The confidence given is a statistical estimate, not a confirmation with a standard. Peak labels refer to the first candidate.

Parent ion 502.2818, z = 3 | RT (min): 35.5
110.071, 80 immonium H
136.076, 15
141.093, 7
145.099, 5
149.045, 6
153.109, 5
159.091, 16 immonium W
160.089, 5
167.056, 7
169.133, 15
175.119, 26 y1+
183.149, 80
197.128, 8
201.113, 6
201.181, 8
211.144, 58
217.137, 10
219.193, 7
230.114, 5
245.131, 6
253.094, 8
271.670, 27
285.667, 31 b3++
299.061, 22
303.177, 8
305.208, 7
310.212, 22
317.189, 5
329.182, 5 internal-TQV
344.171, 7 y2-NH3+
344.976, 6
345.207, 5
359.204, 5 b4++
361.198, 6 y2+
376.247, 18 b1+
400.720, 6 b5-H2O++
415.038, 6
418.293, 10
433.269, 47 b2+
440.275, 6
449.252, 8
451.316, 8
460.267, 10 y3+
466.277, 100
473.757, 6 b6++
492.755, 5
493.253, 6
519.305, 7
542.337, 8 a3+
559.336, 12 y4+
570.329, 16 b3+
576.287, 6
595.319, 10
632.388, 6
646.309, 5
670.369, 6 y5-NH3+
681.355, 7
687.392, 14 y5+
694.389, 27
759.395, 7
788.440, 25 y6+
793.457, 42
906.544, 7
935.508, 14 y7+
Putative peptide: (itraq8)-AGHFTQVVWR, near certain
Mods: an iTRAQ 8-plex tag on the N-terminus
Calculated mass: 1503.8253 Da
Bonds covered: 9 of 9
Precursor neutral mass: 1503.824 Da

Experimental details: Sampled organism(s): Penaeus vannamei. Shrimp (Penaeus vannamei) were injected with dsRNA against interferon regulatory factor (PvIRF) or control EGFP dsRNA, then infected with white spot syndrome virus 12 h later. Hepatopancreas was collected 12 h after infection, pooled into three subgroups per group, and profiled by iTRAQ quantitative proteomics. The sample: material: hepatopancreas; treatment: white spot syndrome virus infection; time: 12 h post infection. The enzyme used for digestion was trypsin. Analysis was carried out on Q Exactive HF.